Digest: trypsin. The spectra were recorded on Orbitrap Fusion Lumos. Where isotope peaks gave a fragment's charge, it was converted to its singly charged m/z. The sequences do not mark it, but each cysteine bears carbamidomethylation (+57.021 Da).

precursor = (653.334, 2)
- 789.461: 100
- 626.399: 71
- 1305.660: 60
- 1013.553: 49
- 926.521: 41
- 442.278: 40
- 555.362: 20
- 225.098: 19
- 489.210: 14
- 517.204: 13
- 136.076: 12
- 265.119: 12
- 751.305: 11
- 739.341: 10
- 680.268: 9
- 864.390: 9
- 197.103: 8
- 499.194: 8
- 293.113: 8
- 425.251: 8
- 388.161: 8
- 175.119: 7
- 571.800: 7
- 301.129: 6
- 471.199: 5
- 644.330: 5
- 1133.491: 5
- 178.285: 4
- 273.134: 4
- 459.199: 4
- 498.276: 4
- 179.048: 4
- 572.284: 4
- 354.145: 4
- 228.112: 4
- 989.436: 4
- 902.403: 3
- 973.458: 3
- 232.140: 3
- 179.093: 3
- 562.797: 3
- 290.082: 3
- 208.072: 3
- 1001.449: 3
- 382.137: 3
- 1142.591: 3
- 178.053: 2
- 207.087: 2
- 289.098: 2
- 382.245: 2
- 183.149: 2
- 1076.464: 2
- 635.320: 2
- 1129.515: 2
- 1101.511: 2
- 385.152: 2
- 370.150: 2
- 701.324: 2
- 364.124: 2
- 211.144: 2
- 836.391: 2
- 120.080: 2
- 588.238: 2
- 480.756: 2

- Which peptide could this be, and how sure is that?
  * YESHYALPLGR (prob. 99%)

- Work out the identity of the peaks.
  136.08 (imm Y), 175.12 (y_1), 183.15 (int LP-CO), 197.10 (int SH-CO), 207.09 (int SH-H2O), 211.14 (int LP), 225.10 (int SH), 232.14 (y_2), 265.12 (a_2), 273.13 (int HY-CO), 293.11 (b_2), 301.13 (int HY), 370.15 (int SHY-H2O), 388.16 (int SHY), 425.25 (y_4-NH3), 442.28 (y_4), 459.20 (int SHYA), 489.21 (a_4), 498.28 (y_9-H2O++), 499.19 (b_4-H2O), 517.20 (b_4), 555.36 (y_5), 562.80 (y_10-H2O++), 571.80 (y_10++), 626.40 (y_6), 644.33 (prec-H2O++), 680.27 (b_5), 751.31 (b_6), 789.46 (y_7), 836.39 (a_7), 864.39 (b_7), 926.52 (y_8), 1013.55 (y_9), 1142.59 (y_10), 1305.66 (prec)